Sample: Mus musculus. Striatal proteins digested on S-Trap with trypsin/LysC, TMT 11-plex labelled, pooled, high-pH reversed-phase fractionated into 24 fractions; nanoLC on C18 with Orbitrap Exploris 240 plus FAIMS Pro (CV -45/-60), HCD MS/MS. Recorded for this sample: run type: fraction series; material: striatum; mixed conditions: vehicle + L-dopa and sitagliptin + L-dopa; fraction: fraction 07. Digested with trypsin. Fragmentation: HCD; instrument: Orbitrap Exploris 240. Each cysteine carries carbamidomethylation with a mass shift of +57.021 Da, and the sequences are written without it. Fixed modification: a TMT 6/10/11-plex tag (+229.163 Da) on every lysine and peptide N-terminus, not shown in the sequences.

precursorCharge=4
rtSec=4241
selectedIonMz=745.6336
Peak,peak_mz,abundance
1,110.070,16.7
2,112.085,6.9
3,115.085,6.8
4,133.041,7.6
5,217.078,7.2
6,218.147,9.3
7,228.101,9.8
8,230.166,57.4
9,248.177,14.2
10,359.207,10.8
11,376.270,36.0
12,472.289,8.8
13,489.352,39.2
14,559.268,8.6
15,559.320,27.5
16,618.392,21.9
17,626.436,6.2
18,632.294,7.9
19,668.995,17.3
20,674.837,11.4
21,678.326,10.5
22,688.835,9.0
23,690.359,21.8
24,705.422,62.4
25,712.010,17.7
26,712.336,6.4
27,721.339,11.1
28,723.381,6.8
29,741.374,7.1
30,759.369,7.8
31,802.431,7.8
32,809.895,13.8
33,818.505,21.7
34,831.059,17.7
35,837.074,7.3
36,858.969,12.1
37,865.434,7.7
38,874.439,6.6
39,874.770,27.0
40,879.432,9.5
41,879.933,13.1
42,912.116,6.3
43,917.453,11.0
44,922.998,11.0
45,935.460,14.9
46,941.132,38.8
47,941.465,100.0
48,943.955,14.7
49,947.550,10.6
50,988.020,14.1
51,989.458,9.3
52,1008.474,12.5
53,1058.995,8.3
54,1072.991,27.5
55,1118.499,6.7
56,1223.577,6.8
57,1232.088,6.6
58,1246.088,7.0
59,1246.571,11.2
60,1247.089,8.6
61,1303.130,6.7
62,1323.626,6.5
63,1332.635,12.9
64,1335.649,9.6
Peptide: ELSMCREQLLEREEEISELK (prob. 99%)
Mass error: -13.6 ppm | Intensity explained: 56% | Bond coverage: 14 of 19 | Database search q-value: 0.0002 | Measured neutral mass: 2978.505 Da | Order not shown by the fragments: C5-E7, L10-E11, R12-E14
Assigned peaks:
- 112.085: R-NH3 immonium
- 133.041: C(cam) immonium
- 217.078: internal-SE
- 230.166: whole tag
- 359.207: b1
- 376.270: y1
- 472.289: b2
- 489.352: y2
- 559.320: b3
- 618.392: y3
- 632.294: b8 2+
- 678.326: b14 3+
- 688.835: b9 2+
- 690.359: b4
- 705.422: y4
- 721.339: b15 3+
- 741.374: p-NH3 4+
- 802.431: y11 2+
- 809.895: b11 2+
- 818.505: y5
- 831.059: b18 3+
- 858.969: y12 2+
- 874.439: y19 3+
- 879.432: b12-NH3 2+
- 879.933: b12-NH3 2+ M+1
- 922.998: y13 2+
- 943.955: b13-NH3 2+
- 947.550: y6
- 989.458: b6-NH3
- 1008.474: b14-NH3 2+
- 1072.991: b15-NH3 2+
- 1118.499: b7-NH3
- 1246.088: b18 2+